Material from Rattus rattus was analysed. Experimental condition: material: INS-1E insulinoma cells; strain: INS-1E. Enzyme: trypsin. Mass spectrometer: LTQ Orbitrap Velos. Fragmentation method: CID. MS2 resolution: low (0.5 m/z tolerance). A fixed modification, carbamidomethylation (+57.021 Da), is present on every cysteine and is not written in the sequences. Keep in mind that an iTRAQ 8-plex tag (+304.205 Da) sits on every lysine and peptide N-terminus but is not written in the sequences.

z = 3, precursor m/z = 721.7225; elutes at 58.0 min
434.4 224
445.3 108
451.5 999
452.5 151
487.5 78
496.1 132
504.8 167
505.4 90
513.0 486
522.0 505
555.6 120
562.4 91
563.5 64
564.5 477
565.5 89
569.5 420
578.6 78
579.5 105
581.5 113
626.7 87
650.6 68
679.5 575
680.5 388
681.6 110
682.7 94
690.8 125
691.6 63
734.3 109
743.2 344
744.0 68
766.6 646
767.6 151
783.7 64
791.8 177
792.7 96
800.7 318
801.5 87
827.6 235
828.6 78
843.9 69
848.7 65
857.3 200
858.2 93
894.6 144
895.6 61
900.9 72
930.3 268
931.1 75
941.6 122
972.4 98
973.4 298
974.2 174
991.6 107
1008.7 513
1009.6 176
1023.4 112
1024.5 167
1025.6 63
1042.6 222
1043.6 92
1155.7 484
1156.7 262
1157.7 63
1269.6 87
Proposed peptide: EFVM(+15.99)NTINQSDIK (0.99)
Modified residues: oxidation on M4
Mass error: -2.1 ppm
Matched intensity: 69%
Residues the ladder does not order: V3-M4
Ion assignments: 434.4 -> b1, 451.5 -> y1, 452.5 -> y1 13C, 504.8 -> y6^2, 513.0 -> b6-H2O^2, 522.0 -> b6^2, 564.5 -> y2, 565.5 -> y2 13C, 569.5 -> b7-H2O^2, 578.6 -> b7^2, 581.5 -> b2, 626.7 -> b8-H2O^2, 679.5 -> y3, 743.2 -> b10^2, 766.6 -> y4, 767.6 -> y4 13C, 800.7 -> b11^2, 827.6 -> b4, 828.6 -> b4 13C, 857.3 -> b12^2 or y12-NH3^2, 894.6 -> y5, 895.6 -> y5 13C, 941.6 -> b5, 991.6 -> y6-NH3, 1008.7 -> y6, 1009.6 -> y6 13C, 1042.6 -> b6, 1043.6 -> b6 13C, 1155.7 -> b7, 1156.7 -> b7 13C, 1269.6 -> b8